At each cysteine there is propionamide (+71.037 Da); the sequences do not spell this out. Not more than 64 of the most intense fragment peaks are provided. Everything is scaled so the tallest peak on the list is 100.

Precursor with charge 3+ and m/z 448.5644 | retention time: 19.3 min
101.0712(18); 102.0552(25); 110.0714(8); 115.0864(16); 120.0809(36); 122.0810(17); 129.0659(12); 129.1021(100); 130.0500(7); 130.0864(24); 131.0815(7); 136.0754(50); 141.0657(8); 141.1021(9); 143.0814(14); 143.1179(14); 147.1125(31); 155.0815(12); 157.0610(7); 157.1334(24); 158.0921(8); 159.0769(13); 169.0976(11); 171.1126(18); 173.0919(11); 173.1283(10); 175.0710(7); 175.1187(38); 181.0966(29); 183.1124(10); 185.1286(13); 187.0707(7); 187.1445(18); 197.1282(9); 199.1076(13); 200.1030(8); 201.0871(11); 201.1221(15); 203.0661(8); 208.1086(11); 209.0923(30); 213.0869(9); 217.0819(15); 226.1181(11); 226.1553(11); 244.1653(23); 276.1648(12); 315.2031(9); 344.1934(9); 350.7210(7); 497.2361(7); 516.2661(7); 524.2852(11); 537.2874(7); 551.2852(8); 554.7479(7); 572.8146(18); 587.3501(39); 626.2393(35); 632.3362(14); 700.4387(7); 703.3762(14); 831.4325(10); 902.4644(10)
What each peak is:
147.1125 → y1 +K
244.1653 → y2 +P
315.2031 → y3 +A
587.3501 → y6 +GSK
700.4387 → y7 +L
350.7210 → y7^2+
516.2661 → y10^2+ +DTD
226.1181 → b2 +QP
129.1021 → y1-H2O
130.0864 → y1-NH3
226.1553 → y2-H2O
208.1086 → b2-H2O
209.0923 → b2-NH3
626.2393 → b6-H2O
101.0712 → a1
344.1934 → int. GSKA
Candidate: QPSDTDLGSKAPK
Est. probability: 99%
PTMs: none | Chemical formula: C56H94N16O22 | Intensity explained: 36% | Backbone bonds with an ion: 7 of 12 | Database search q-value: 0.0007 | Order not fixed by the main ion series: Q1-P2, D4-D6, G8-K10

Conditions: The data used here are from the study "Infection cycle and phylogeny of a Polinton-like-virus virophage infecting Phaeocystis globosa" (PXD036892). The digesting enzyme was trypsin. Method used for fragmentation: HCD.